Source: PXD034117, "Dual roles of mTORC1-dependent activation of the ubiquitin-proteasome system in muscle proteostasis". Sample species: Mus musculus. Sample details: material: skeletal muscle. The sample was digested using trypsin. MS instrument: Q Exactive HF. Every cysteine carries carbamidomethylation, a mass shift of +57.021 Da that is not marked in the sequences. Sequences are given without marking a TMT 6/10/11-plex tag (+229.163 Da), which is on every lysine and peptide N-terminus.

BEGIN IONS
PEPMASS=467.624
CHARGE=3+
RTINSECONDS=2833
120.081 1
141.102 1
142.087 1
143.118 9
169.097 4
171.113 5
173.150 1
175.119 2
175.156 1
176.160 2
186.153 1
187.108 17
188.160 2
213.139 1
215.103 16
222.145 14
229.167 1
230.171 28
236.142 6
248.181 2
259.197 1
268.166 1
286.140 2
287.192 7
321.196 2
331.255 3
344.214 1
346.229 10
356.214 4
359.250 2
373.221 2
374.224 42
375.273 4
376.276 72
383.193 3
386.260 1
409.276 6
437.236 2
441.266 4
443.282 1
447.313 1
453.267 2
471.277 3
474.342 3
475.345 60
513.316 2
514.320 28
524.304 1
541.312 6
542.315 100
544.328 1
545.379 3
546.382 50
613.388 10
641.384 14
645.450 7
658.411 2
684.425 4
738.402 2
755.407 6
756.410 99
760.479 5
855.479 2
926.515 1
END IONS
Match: GSPAVDVAVK (prob. 99%)
Calculated mass: 1399.8441 Da | Bonds covered: 9 of 9 | Species: Mus musculus | Measured neutral mass: 1399.850 Da
Fragment assignments: 141.102 PA-CO internal, 143.118 AV-CO internal, 169.097 PA internal, 171.113 AV internal, 187.108 VD-CO internal, 215.103 VD internal, 230.171 cleaved tag, 259.197 a1, 268.166 PAV internal, 286.140 AVD internal, 287.192 b1, 346.229 a2, 356.214 b2-H2O, 359.250 y1-NH3, 374.224 b2, 376.276 y1, 383.193 PAVD internal, 443.282 a3, 453.267 b3-H2O, 471.277 b3, 475.345 y2, 514.320 y8++, 524.304 b4-H2O, 542.315 b4, 546.382 y3, 613.388 a5, 641.384 b5, 645.450 y4, 738.402 b6-H2O, 756.410 b6, 760.479 y5, 855.479 b7, 926.515 b8